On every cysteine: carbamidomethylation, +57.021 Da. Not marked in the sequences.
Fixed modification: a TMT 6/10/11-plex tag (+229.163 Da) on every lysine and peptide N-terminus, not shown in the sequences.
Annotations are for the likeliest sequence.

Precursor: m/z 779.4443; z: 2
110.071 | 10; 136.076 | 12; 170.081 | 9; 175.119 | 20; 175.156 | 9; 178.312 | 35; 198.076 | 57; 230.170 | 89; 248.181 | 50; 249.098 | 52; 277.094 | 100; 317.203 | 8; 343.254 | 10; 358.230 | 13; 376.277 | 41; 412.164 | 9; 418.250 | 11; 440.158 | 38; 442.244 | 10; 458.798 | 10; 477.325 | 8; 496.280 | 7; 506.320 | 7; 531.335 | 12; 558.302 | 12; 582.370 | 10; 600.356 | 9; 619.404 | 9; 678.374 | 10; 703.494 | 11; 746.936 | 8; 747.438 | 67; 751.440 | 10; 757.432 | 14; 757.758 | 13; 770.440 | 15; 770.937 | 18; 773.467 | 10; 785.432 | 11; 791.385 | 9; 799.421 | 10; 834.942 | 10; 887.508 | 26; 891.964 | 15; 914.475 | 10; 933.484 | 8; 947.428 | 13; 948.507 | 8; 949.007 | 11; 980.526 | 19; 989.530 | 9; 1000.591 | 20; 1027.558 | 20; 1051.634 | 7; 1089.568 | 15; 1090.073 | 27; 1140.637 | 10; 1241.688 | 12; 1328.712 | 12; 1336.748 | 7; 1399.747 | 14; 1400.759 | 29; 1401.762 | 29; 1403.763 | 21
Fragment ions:
mz,ion
175.119,y1 +R
558.302,y5
785.432,y7 +NL
914.475,y8 +E
1027.558,y9 +L
1140.637,y10 +I
1241.688,y11 +T
317.203,b1 +S
418.250,b2 +T
531.335,b3 +I
773.467,b5 +LE
887.508,b6 +N
1000.591,b7 +L
770.440,parent-H2O++
770.937,parent-NH3++
230.170,intact tag
Rank 1: STILENLPNTAR (secure, 99%)
Molecular formula: C64[13C]4H117N18[15N]O22
Calculated monoisotopic mass: 1556.8725 Da
Precursor error: +1.0 ppm
Matched intensity: 25%
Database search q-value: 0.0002
Neutral mass: 1556.874 Da
Order not fixed by the main ion series: P8-A11

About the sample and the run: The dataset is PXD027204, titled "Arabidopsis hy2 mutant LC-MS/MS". Origin (species): Arabidopsis thaliana. Experimental condition: strain: Col-4; material: seedlings; genotype: wild type; medium: half-strength Murashige and Skoog, 1% sucrose, agar; fraction: 5. Proteins were subjected to digestion with trypsin. Data were collected with HCD fragmentation on Orbitrap Fusion Lumos.